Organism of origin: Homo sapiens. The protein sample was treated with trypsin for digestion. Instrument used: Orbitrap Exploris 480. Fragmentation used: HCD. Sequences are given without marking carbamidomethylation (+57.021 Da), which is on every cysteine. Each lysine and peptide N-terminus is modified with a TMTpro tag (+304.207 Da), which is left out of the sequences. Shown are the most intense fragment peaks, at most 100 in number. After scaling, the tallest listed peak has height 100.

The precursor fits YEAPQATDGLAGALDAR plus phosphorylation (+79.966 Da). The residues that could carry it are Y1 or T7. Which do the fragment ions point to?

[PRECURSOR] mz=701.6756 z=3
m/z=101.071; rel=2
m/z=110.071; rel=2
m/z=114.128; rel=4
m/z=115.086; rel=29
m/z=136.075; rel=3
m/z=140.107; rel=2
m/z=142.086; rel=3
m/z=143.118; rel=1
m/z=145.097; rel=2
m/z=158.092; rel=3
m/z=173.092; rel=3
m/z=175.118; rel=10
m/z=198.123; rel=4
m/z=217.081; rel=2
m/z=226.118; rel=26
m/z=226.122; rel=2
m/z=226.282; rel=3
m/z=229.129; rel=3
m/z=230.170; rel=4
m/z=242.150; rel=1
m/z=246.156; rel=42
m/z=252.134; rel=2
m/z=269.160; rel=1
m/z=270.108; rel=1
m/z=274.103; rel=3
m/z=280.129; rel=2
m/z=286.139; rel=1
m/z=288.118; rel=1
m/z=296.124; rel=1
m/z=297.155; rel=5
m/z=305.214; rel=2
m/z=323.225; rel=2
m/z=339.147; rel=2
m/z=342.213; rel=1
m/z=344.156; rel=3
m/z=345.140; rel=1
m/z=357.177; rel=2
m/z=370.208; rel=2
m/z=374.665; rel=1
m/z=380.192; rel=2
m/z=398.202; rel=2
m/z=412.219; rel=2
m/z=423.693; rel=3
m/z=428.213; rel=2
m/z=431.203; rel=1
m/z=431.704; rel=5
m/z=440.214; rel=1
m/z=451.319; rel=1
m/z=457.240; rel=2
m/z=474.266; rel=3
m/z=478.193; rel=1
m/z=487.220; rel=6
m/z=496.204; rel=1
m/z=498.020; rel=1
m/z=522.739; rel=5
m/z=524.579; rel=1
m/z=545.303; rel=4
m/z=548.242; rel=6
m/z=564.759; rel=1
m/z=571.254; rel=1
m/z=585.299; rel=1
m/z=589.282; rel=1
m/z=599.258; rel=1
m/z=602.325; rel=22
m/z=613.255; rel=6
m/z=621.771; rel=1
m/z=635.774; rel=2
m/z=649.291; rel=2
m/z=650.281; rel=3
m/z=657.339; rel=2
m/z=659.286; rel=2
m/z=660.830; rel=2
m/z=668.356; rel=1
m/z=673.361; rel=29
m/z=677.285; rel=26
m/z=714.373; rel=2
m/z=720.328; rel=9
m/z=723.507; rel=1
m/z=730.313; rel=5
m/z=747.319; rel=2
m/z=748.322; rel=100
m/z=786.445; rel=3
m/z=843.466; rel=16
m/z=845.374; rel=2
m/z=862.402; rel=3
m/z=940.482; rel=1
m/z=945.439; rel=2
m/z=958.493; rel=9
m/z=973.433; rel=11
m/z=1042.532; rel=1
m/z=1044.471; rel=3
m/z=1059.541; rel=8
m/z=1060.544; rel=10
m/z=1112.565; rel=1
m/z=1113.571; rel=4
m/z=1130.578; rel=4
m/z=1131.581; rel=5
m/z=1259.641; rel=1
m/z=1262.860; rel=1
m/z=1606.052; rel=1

Judged by b2+ at 677.285, b3+ at 748.322 and b5+ at 973.433, the fit is to Y1 and not to T7. site: Y1 | peptide: Y[Phospho]EAPQATDGLAGALDAR.

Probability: 99%
Marked peaks:
imm. Q	101.07
imm. Y	136.08
int(AT-CO)	145.10
y1-NH3+	158.09
int(AT)	173.09
y1+	175.12
int(PQ-CO)	198.12
int(TD)	217.08
int(PQ)	226.12
y2-NH3+	229.13
int(GLA)	242.15
y2+	246.16
int(ATD-H2O)	270.11
int(TDG)	274.10
int(DGL)	286.14
int(ATD)	288.12
int(APQ)	297.16
whole tag	305.21
y3-NH3+	344.16
int(ATDG)	345.14
int(DGLA)	357.18
int(PQAT)	398.20
y4-NH3+	457.24
y4+	474.27
y5+	545.30
b1+	548.24
y6-NH3+	585.30
y6+	602.33
a2+	649.29
y7+	673.36
b2+	677.29
a3+	720.33
b3-H2O+	730.31
b3+	748.32
y8+	786.45
y9+	843.47
b4+	845.37
y10-H2O+	940.48
a5+	945.44
y10+	958.49
b5+	973.43
b6+	1044.47
y11+	1059.54
y11+ iso1	1060.54
y12-H2O+	1112.57
y12+	1130.58
y12+ iso1	1131.58